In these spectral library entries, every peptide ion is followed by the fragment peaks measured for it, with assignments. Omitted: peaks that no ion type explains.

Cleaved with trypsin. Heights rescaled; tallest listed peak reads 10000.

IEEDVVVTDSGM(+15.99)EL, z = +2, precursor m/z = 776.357
[243.13,9335] b2; [372.17,2795] b3; [390.17,3011] y3-H2O; [408.18,3267] y3; [487.20,6817] b4
[558.28,3936] a5; [586.27,10000] b5; [685.35,5075] b6; [768.32,2687] y7
How sure: very high, 99%